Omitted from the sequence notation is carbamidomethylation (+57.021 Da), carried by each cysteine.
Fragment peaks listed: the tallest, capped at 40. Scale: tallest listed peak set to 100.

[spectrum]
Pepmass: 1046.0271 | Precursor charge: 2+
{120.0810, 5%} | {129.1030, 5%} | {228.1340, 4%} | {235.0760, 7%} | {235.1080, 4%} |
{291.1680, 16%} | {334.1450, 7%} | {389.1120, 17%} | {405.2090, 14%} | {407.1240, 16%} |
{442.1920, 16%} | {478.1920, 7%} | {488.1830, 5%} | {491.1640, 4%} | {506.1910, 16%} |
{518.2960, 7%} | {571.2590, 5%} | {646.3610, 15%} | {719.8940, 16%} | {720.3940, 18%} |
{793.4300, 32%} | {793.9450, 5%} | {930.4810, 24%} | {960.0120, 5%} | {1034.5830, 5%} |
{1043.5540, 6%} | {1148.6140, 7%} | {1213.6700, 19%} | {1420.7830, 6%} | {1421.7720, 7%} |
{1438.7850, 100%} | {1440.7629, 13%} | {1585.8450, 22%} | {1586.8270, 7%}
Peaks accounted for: 1438.7850 (y13); 793.4300 (y7); 930.4810 (y8); 1585.8450 (y14); 1213.6700 (y11); 720.3940 (y13++ M+1); 389.1120 (b4-H2O); 442.1920 (b5-CH4SO); 407.1240 (b4); 506.1910 (b5); 291.1680 (y3); 719.8940 (y13++); 646.3610 (y6); 405.2090 (y4); 518.2960 (y5); 334.1450 (internal SM(+15.99)V); 1421.7720 (y13-NH3); 235.0760 (internal SM(+15.99)); 1043.5540 (y9); 1420.7830 (y13-H2O); 129.1030 (y1-H2O); 488.1830 (b5-H2O); 960.0120 (y17++); 120.0810 (immonium F); 228.1340 (internal LN)
Assignment: GDSM(+15.99)VFPQGLLHFQLNSGK (confident, 99%)
Mods: oxidation on M4 | Molecular formula: C93H143N25O28S | Share of listed intensity explained: 88% | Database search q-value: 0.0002 | Measured neutral mass: 2090.040 Da | Order not fixed by the main ion series: G1-D2, S3-M4, P7-Q8, G9-L10, S17-K19

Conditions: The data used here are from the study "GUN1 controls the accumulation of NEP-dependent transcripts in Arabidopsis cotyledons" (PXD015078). Sample from Arabidopsis thaliana. Soluble protein extracts from 6-day-old seedlings grown on plates with or without the plastid translation inhibitor lincomycin were analysed by DDA proteomics to find chloroplast transit peptide fragments. Wild type and gun1 mutants were compared; the runs here are wild type (Col-0) only. The sample: strain: Col-0; genotype: wild type; material: seedlings (cotyledons); treatment: none (no lincomycin); time: 6 days after sowing; extract: soluble protein fraction. Digestion was done with trypsin. The instrument in this experiment was Q Exactive.